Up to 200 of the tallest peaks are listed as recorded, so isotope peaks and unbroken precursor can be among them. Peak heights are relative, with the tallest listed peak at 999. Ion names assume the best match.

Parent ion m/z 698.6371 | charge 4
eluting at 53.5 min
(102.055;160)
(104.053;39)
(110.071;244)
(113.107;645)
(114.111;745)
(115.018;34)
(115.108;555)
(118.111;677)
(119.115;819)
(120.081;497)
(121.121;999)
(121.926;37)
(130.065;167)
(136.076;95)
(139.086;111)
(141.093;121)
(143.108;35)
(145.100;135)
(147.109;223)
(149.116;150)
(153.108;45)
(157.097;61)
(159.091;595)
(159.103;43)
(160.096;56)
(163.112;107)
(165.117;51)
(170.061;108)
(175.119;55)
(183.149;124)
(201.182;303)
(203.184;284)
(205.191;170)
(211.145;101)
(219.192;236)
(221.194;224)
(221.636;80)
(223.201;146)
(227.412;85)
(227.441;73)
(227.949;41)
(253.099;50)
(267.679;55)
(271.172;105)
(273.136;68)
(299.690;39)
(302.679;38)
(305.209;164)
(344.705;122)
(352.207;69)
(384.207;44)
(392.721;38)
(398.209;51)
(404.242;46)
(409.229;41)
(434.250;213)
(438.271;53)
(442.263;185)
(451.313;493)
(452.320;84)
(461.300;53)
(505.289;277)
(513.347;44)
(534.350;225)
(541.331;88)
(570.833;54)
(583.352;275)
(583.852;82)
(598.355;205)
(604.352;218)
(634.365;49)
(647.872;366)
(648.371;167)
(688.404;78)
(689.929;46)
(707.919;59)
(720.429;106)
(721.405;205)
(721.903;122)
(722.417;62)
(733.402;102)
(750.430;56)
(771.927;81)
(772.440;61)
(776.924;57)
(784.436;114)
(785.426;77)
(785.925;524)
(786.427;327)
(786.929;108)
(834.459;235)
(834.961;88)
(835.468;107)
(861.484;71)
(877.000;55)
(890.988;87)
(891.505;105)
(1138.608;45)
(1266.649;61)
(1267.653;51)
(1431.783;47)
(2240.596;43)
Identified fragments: 451.313 y1, 598.355 y2, 784.436 y3, 392.721 y3 2+, 434.250 b1, 505.289 b2, 604.352 b3, 733.402 b4, 583.352 b5 2+, 647.872 b6 2+, 721.405 b7 2+, 785.925 b8 2+, 834.459 b9 2+, 890.988 b10 2+, 534.350 y2-CH4SO, 720.429 y3-CH4SO, 384.207 y3-NH3 2+, 776.924 b8-H2O 2+, 438.271 int PLLN, 102.055 immonium E, 104.053 immonium M, 159.091 immonium W, 305.209 tag ion, 113.107 reporter, 114.111 reporter, 115.108 reporter, 118.111 reporter, 119.115 reporter, 121.121 reporter, 160.096 immonium W isotope, 452.320 y1 isotope, 583.852 b5 2+ isotope, 648.371 b6 2+ isotope, 721.903 b7 2+ isotope, 786.427 b8 2+ isotope, 786.929 b8 2+ 2nd isotope, 834.961 b9 2+ isotope, 835.468 b9 2+ 2nd isotope
Suggested sequence: (itraq8)-EAVEK(itraq8)EFEPLLNWM(ox)K(itraq8), near certain
PTMs: an iTRAQ 8-plex tag on the N-terminus, an iTRAQ 8-plex tag on K5, oxidation on M14 and an iTRAQ 8-plex tag on K15
Theoretical neutral mass: 2790.5394 Da
Share of listed intensity explained: 62%
Bonds covered: 13 of 14
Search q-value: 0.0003
Source protein: Endoplasmin (HSP90B1, A0A452E1J7)
Observed mass: 2790.519 Da
Residues whose order the peaks leave open: L11-N12

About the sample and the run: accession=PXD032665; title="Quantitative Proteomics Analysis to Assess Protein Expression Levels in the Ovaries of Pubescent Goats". The sample under study is from Capra hircus. Conditions of this sample: strain: Anhui white goat; material: ovary; itraq mix: prepubertal and pubertal ovaries. The proteins were cleaved with trypsin. Spectra from Q Exactive HF.